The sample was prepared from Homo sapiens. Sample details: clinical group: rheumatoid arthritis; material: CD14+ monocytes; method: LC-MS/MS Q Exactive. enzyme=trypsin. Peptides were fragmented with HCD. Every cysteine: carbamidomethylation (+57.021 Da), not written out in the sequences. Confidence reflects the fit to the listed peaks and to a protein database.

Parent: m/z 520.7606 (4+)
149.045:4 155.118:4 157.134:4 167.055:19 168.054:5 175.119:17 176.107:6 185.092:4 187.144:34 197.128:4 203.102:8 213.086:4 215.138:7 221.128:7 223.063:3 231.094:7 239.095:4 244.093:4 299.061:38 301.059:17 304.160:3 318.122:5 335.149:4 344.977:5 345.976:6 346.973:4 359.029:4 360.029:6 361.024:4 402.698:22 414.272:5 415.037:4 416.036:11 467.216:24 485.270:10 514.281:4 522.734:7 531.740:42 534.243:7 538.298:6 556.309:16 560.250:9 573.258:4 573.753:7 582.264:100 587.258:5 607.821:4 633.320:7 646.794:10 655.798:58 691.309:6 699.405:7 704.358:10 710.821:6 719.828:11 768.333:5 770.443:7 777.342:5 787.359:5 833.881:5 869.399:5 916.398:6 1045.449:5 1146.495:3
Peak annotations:
175.119	y1
187.144	a2
197.128	b2-H2O
215.138	b2
244.093	int EN
318.122	y2-NH3
335.149	y2
402.698	y6^2+
414.272	b4
467.216	y7^2+
522.734	y8-H2O^2+
531.740	y8^2+
534.243	y4
573.258	y9-H2O^2+
573.753	y9-NH3^2+
582.264	y9^2+
646.794	y10-H2O^2+
655.798	y10^2+
691.309	y11^2+
699.405	b7
710.821	y12-H2O^2+
719.828	y12^2+
768.333	y13-H2O^2+
770.443	b8
777.342	y13^2+
787.359	y6-NH3
833.881	y14^2+
869.399	y15^2+
916.398	y7-NH3
1045.449	y8-NH3
1146.495	y9-NH3
First choice: TIKALDGAFTEENRAQCR [0.99]
Mods: only the fixed ones | Molecular formula: C86H142N28O30S | Precursor error: -1.7 ppm | Matched intensity: 64% | Bond coverage: 14 of 17 | Precursor neutral mass: 2079.013 Da | Residues the ladder does not order: T1-I2, N13-R14, A15-Q16